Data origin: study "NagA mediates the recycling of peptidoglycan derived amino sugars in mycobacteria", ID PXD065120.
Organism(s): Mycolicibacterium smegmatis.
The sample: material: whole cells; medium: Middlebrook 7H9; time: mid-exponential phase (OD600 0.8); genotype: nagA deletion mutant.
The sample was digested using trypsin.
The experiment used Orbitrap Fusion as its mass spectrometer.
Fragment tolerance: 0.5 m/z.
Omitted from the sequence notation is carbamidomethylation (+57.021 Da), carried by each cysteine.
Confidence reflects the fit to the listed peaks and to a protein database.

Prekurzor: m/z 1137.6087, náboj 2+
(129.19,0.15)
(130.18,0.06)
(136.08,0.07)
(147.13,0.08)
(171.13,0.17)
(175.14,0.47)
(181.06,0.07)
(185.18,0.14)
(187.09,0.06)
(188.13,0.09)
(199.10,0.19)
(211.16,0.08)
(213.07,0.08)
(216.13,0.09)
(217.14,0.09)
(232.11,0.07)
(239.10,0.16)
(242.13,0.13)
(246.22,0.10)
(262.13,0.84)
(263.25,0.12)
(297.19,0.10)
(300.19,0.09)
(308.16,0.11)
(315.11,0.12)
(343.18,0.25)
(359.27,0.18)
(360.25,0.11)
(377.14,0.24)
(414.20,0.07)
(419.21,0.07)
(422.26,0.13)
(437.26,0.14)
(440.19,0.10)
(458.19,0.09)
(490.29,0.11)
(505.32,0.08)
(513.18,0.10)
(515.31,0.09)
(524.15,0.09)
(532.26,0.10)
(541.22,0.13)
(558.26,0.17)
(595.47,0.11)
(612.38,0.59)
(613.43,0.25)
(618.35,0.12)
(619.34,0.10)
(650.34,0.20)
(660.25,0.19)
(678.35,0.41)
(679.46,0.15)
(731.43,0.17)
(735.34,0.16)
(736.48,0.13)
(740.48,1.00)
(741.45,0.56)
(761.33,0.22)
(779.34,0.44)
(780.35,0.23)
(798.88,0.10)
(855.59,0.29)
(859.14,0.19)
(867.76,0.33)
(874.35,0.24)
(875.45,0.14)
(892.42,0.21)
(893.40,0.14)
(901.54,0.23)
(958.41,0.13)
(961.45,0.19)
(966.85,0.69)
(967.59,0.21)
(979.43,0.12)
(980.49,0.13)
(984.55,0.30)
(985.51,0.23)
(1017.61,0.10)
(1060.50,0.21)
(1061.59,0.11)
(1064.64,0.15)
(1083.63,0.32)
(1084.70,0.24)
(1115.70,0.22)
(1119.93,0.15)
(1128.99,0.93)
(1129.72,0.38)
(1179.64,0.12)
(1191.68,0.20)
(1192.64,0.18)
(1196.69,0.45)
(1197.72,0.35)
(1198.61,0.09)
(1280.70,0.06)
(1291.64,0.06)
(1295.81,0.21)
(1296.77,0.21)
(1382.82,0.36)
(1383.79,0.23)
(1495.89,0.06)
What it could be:
#1 RSAHVVELTAVTADAHAALWR | 90%
Modified residues: none | Chemical formula: C100H160N32O29 | Calculated monoisotopic mass: 2273.2029 Da | Precursor error: -0.0 ppm | Bond coverage: 6 of 20 | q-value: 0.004 | Species: Mycolicibacterium smegmatis | Precursor neutral mass: 2273.203 Da | Residues whose order the peaks leave open: R1-A3, H4-V6, T9-A10, V11-W20
Ion assignments:
129.19  a1
175.14  y1
216.13  a2
297.19  b3-18
315.11  b3
343.18  y2-18
650.34  b6
735.34  y6-18
761.33  b7-18
779.34  b7
780.35  b7 13C
892.42  b8
893.40  b8 13C
1064.64  b10
1128.99  parent-18(2+)
1382.82  y13
1383.79  y13 13C
1495.89  y14